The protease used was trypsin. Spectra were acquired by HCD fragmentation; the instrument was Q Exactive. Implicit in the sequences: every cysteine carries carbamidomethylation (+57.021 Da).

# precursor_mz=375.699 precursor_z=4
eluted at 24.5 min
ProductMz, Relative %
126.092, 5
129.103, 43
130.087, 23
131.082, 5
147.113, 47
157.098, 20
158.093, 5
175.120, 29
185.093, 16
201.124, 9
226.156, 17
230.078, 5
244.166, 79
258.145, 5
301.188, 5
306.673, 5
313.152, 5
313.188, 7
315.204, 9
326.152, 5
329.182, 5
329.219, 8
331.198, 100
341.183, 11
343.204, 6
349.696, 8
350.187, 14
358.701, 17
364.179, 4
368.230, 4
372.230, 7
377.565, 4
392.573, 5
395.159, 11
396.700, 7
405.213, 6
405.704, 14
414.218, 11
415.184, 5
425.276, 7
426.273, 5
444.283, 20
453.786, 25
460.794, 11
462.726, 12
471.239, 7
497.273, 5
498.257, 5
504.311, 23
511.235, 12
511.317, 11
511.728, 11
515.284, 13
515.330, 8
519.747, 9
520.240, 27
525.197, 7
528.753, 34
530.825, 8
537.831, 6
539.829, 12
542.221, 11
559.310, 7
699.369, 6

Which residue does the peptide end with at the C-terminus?
Lysine, i.e. K.

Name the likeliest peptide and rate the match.
  KKEEPSQNDISPK: 0.99

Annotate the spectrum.
b2^2 129.103, y1-NH3 130.087, y1 147.113, y3-H2O^2 157.098, internal-PS 185.093, internal-IS 201.124, y2-H2O 226.156, internal-ND 230.078, y2 244.166, b4^2 258.145, b5^2 306.673, internal-PSQ 313.152, y3-H2O 313.188, y3 331.198, b6-H2O^2 341.183, b6^2 350.187, b3-H2O 368.230, b7-H2O^2 405.213, b7-NH3^2 405.704, b7^2 414.218, y4-H2O 426.273, y4 444.283, b8-NH3^2 462.726, b8^2 471.239, b4-H2O 497.273, b4-NH3 498.257, b4 515.284, b9-H2O^2 519.747, b9-NH3^2 520.240, b9^2 528.753, internal-PSQND 542.221, y5 559.310, b6 699.369